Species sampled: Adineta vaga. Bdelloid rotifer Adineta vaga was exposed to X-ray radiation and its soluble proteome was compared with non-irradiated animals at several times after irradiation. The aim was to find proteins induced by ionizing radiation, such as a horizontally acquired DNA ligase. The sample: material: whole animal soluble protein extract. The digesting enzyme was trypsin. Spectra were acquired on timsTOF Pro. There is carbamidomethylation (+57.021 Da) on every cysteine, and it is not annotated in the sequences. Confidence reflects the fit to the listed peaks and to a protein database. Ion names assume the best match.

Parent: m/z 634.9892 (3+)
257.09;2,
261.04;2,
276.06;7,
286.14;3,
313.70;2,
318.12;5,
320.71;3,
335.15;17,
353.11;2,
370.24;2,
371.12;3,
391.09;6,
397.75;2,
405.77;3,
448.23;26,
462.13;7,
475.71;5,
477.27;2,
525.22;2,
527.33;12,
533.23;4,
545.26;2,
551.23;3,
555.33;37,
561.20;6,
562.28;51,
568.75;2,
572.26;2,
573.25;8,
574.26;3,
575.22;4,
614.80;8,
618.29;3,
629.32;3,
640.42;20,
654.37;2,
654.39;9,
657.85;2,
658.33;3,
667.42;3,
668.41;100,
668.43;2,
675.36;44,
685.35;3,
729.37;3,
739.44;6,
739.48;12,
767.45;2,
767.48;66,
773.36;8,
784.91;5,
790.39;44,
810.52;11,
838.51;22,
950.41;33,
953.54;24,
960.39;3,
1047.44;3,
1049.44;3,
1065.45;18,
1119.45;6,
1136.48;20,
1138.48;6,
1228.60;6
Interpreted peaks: {"335.15": "y2", "448.23": "y3", "562.28": "y4", "675.36": "y5", "790.39": "y6", "950.41": "y7", "475.71": "y7++", "1136.48": "y9", "568.75": "y9++", "618.29": "y10++", "555.33": "b5", "668.41": "b6", "767.48": "b7", "953.54": "b9", "477.27": "b9++", "1228.60": "b11", "614.80": "b11++", "784.91": "b14++", "318.12": "y2-NH3", "545.26": "y4-NH3", "658.33": "y5-NH3", "773.36": "y6-NH3", "1119.45": "y9-NH3", "527.33": "a5", "640.42": "a6", "739.48": "a7", "276.06": "int(CD)", "286.14": "int(DGL)"}
Peptide call: IRDGLLVGECDLNLCR
Conf.: confident, 99%
PTMs: only the fixed ones
Calculated mass: 1901.9452 Da
Error: +0.3 ppm
Observed mass: 1901.946 Da